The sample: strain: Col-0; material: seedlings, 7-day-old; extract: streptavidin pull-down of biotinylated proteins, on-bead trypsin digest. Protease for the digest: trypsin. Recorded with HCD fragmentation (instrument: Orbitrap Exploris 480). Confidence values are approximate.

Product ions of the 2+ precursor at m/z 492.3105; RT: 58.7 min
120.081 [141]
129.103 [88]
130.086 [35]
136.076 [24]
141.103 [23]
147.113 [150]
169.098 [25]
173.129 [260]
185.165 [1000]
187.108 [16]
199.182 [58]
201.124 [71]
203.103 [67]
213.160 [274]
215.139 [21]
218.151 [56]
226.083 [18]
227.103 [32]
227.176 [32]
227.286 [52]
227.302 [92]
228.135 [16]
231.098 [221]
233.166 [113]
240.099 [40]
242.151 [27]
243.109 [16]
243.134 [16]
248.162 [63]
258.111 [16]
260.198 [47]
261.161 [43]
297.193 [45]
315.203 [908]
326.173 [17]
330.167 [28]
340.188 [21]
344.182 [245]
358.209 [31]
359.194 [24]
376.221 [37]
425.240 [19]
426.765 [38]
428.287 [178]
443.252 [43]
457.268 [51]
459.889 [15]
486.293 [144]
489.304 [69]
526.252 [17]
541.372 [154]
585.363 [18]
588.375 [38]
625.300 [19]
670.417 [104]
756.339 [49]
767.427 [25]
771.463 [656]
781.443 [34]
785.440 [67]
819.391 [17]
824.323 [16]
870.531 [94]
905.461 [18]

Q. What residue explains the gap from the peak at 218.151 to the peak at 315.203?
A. A difference of 97.052 is observed; it matches proline (P), residue mass 97.053.

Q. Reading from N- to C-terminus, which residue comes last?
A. K, that is, lysine.

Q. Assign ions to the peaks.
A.
147.11,y1
218.15,y2
315.20,y3
428.29,y4
541.37,y5
670.42,y6
771.46,y7
870.53,y8
213.16,b2
443.25,b4
129.10,y1-18
130.09,y1-17
201.12,y2-17
297.19,y3-18
426.77,y8-18^2+
425.24,b4-18
185.17,a2
141.10,PA-28 internal
169.10,PA internal
199.18,IL-28 internal
203.10,TE-28 internal
215.14,EI-28 internal
227.18,IL internal
231.10,TE internal
243.13,EI internal
326.17,TEI-18 internal
330.17,VTE internal
344.18,TEI internal
457.27,TEIL internal

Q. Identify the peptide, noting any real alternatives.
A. IVTEILPAK (0.99)